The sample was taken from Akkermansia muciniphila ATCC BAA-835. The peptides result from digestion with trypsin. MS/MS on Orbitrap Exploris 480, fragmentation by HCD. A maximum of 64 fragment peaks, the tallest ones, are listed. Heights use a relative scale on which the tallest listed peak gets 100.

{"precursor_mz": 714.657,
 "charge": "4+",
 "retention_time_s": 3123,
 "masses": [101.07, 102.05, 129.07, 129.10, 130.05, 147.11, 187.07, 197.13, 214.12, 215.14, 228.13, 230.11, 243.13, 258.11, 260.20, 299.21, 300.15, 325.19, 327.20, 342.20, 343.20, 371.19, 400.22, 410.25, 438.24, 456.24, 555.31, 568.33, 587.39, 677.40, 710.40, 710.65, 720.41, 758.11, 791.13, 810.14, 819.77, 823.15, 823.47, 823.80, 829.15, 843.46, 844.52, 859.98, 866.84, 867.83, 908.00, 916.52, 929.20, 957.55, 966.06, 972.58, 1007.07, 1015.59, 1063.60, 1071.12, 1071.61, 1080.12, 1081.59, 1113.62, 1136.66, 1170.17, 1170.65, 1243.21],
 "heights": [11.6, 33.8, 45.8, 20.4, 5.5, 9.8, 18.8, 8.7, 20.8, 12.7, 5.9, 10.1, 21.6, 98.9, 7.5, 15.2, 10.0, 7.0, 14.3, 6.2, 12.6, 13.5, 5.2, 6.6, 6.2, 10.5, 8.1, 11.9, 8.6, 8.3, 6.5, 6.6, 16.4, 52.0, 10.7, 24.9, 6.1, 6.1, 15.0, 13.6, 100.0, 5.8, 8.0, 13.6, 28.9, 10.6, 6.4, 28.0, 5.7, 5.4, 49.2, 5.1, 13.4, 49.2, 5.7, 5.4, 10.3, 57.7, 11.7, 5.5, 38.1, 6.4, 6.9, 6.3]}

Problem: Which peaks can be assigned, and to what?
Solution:
147.11 → y1 +K
260.20 → y2 +L
587.39 → y5 +AQK
844.52 → y7 +EK
972.58 → y8 +Q
568.33 → y9^2 +Y
859.98 → y14^2
916.52 → y15^2 +L
966.06 → y16^2 +V
1015.59 → y17^2 +V
677.40 → y17^3
1080.12 → y18^2 +E
720.41 → y18^3
1136.66 → y19^2 +L
758.11 → y19^3
791.13 → y20^3 +V
810.14 → y21^3 +G
1243.21 → y22^2 +G
829.15 → y22^3
866.84 → y23^3 +L
129.07 → b2 +AG
258.11 → b3 +E
371.19 → b4 +L
129.10 → y1-18
957.55 → y16-17^2
1007.07 → y17-17^2
1071.12 → y18-18^2
1071.61 → y18-17^2
101.07 → a2
230.11 → a3
343.20 → a4
710.40 → p-17^4
187.07 → internal GE
214.12 → internal GGV
215.14 → internal EL-28
228.13 → internal LN
243.13 → internal EL
300.15 → internal GEL
327.20 → internal VLN
342.20 → internal VLE
102.05 → immonium E
710.65 → p-17^4 13C

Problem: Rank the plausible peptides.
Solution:
* AGELGGVLEVVLNRLAEYQEKAQKLK (99%)